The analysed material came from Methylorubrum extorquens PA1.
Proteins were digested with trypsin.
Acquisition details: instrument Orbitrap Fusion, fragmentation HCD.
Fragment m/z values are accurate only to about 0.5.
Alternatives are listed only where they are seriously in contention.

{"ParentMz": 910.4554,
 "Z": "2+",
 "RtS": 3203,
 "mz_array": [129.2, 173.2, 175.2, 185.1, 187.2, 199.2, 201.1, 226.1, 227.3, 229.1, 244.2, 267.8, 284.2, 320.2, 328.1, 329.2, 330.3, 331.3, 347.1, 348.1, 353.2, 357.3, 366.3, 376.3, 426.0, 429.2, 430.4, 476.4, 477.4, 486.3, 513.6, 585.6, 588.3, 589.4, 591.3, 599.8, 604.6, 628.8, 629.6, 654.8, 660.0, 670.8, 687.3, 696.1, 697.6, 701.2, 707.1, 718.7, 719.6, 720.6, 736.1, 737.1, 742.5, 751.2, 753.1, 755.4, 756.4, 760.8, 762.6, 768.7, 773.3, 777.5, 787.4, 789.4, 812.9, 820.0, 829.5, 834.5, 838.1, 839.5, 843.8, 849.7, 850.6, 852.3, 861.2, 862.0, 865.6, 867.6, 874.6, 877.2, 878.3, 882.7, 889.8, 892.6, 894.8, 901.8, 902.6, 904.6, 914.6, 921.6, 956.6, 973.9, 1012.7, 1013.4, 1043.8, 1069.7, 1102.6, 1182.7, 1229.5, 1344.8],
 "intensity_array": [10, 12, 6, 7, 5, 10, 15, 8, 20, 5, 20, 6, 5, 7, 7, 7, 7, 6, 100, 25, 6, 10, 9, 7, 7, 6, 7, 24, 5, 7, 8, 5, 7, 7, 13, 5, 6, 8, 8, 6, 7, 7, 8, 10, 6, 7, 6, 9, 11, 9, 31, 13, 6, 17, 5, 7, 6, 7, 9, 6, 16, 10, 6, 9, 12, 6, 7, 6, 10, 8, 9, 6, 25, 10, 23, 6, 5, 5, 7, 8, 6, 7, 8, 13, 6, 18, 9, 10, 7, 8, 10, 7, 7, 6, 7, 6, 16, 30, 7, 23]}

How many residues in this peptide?
Peptide length = 16 residues.

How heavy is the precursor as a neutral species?
It comes to 1818.896 Da, via (m/z − 1.00728) × 2.

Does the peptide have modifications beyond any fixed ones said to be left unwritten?
Modifications to report: none.

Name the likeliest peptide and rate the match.
GYVLREPVEGEDRMAV - secure

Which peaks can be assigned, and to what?
y(4) = 476.4; y(5) = 591.3; y(7) = 777.5; y(10) = 1102.6; b(6) = 718.7; b(8) = 914.6; b(9) = 1043.8; b(11) = 1229.5; b(12) = 1344.8; b(15)^2 = 852.3; a(7) = 787.4; y(13)^2 or b(13)^2 = 751.2; p-18^2 = 901.8; y(4) iso1 = 477.4

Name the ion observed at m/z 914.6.
Peak m/z 914.6 -> b(8): the first 8 residues (GYVLREPV), charge 1+.

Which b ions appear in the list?
b6, b8, b9, b11, b12 and b15.

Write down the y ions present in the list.
y4, y5, y7 and y10.